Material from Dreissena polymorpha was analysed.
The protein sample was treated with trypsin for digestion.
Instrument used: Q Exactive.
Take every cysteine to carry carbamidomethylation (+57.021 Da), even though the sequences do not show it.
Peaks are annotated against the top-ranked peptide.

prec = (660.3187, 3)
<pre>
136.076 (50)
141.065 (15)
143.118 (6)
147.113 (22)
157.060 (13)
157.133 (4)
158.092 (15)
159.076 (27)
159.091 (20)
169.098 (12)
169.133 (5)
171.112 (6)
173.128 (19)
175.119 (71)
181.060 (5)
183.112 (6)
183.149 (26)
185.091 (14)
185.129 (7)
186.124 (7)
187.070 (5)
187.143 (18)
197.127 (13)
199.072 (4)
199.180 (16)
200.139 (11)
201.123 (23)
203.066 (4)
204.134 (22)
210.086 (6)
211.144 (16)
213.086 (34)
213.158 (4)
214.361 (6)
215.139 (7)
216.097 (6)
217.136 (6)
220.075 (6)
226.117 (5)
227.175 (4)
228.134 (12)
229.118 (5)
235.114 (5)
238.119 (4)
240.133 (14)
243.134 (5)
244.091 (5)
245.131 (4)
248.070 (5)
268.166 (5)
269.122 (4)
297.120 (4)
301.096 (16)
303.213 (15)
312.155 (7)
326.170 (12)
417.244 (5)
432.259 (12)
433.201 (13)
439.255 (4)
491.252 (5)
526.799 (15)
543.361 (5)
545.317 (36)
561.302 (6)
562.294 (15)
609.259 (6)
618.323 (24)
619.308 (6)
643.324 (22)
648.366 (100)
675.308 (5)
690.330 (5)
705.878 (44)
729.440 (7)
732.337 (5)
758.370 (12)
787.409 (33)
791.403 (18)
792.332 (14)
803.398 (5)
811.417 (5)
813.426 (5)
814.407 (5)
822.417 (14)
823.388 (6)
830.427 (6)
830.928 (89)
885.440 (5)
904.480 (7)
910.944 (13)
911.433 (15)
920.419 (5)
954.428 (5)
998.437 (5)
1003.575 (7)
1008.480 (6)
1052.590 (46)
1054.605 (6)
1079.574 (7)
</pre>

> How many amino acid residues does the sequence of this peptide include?
Its length is 17 residues.

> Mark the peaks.
136.076 -> Y immonium, 141.065 -> b(2)-H2O, 157.133 -> internal-AL-CO, 158.092 -> y(1)-NH3, 159.076 -> b(2), 159.091 -> W immonium, 175.119 -> y(1), 185.129 -> internal-AL, 203.066 -> internal-DS, 220.075 -> internal-SC-CO, 248.070 -> internal-SC, 301.096 -> b(3)-H2O, 526.799 -> y(9) 2+, 543.361 -> y(5), 648.366 -> y(11) 2+, 705.878 -> y(12) 2+, 729.440 -> y(6), 787.409 -> y(13) 2+, 822.417 -> y(14)-NH3 2+, 830.928 -> y(14) 2+, 910.944 -> y(15) 2+, 1052.590 -> y(9)

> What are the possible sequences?
1. ASCSYDSRPPEWALALR - 99%

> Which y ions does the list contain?
y1, y5, y6, y9, y11, y12, y13, y14 and y15.

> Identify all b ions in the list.
b2.

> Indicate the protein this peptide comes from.
Selenoprotein O (DPMN_127865, A0A9D4GYD4), residues 620 to 636.

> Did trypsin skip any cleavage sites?
No missed sites.